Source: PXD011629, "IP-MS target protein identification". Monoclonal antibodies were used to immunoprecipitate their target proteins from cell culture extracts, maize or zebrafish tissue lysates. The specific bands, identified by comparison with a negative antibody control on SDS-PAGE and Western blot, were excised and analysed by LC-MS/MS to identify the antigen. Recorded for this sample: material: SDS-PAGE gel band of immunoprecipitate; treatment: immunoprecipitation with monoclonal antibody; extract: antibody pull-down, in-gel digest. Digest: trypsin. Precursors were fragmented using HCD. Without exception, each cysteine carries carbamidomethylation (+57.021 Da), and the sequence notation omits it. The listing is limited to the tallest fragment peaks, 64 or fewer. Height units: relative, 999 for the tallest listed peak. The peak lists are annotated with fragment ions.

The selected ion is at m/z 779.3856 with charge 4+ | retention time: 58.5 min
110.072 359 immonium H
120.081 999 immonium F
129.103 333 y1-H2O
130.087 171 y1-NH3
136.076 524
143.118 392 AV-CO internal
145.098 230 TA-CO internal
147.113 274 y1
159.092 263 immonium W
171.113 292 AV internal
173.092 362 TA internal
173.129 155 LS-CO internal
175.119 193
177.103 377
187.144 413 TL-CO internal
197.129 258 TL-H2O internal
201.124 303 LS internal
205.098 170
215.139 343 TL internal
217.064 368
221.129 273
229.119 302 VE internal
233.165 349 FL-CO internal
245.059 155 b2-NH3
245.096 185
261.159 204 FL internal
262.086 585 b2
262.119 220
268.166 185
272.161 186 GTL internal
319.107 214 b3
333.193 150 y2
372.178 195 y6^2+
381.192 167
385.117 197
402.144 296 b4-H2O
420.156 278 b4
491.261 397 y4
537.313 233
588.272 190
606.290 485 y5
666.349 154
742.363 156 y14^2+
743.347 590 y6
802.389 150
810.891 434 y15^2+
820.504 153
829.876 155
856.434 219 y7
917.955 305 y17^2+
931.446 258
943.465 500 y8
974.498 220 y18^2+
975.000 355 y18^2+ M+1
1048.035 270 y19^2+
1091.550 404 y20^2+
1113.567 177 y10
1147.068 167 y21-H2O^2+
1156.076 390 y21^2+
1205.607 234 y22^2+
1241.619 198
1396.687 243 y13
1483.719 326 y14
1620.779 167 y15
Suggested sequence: M[+15.9949]NGTLTAVESFLTIHSGPEGLSIHDGTWK 0.99
Mods: oxidation on M1
Molecular formula: C137H212N36O45S
Mass error: +0.2 ppm
Bond coverage: 20 of 28
Source protein: Saccharopine dehydrogenase-like oxidoreductase (SCCPDH, Q8NBX0)
Neutral mass: 3113.513 Da